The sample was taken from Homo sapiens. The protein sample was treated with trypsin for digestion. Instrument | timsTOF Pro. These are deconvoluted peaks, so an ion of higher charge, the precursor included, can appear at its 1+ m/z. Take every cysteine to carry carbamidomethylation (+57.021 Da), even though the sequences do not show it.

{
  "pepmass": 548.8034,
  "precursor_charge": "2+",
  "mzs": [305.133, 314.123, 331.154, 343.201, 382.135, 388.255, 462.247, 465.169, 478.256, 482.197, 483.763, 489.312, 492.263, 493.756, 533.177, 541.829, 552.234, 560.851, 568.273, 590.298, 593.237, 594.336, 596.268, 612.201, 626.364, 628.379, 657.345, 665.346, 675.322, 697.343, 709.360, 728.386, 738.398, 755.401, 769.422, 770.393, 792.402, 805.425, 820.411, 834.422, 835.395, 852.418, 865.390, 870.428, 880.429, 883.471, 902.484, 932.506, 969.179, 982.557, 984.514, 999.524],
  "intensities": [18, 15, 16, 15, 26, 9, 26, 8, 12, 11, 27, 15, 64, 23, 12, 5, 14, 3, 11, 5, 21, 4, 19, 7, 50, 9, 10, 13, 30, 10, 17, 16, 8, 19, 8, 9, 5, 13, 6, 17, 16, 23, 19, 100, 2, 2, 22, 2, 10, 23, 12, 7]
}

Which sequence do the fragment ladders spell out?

The 2+ precursor ion, m/z 548.8034, has neutral mass 1095.592 Da.

y ladder, starting at 19.018 for water plus a proton, read from the C-terminus:
y? 388.255: +369.237 = a stretch that the mass alone does not identify
y? 489.312: +101.057 = T
y? 626.364: +137.052 = H
y? 755.401: +129.037 = E
y? 870.428: +115.027 = D
Subtract the last y ion from the whole peptide (MH+): 226.17 = maybe L/I + L/I

These steps get as far as <226.17>DEHT<369.237>, leaving the gaps open.

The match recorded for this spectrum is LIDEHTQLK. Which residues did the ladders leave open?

226.17 = LI (calculated 226.168)
369.237 = QLK (calculated 369.238)
Peptide mass: 1095.592 Da (calculated).

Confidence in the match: 0.99
Peak labels:
388.255: y3
489.312: y4
626.364: y5
755.401: y6
870.428: y7
492.263: y8++
709.360: b6
852.418: y7-H2O
590.298: b5-H2O
343.201: int(TQL)
382.135: int(DEH)